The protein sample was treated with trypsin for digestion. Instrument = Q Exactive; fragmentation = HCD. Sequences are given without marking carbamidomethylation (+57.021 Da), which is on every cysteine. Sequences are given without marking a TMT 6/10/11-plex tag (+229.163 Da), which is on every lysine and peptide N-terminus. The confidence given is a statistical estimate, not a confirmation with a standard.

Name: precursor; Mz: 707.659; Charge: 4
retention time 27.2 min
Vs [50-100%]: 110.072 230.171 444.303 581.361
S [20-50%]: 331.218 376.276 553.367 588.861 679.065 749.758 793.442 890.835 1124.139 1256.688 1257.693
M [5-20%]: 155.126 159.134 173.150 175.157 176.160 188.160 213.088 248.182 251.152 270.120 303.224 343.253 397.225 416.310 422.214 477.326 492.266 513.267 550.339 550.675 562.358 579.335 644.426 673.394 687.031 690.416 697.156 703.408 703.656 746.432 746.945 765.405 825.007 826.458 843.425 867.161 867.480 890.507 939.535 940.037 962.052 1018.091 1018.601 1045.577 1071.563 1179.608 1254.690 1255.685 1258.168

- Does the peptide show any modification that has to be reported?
  Nope.

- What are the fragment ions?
  376.28 y1 +K | 562.36 y2 +W | 690.42 y3 +Q | 588.86 y5(2+) +KE | 825.01 y7(2+) +KD | 550.34 y7(3+) | 1018.09 y11(2+) | 679.07 y11(3+) | 1124.14 y13(2+) +PD | 749.76 y13(3+) | 331.22 b1 +T | 444.30 b2 +L | 581.36 b3 +H | 793.44 b5 +PD | 397.23 b5(2+) | 826.46 b11(2+) | 673.39 y3-NH3 | 303.22 a1 | 416.31 a2 | 553.37 a3 | 703.41 precursor-NH3(4+) | 213.09 internal-PD | 251.15 internal-LH | 110.07 imm H | 230.17 whole tag | 550.68 y7(3+) 13C | 703.66 precursor-NH3(4+) 13C | 1018.60 y11(2+) 13C

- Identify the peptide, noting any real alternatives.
  TLHPDLGTDKDKEQWK (confidence 99%)

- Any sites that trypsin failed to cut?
  Missed after K10 and K12; count 2.

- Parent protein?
  L-lactate dehydrogenase A chain (LDHA, P00338), residues 213 to 228.

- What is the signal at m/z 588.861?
  Peak at m/z 588.861, assigned y5(2+): the last 5 residues (KEQWK), charge 2+.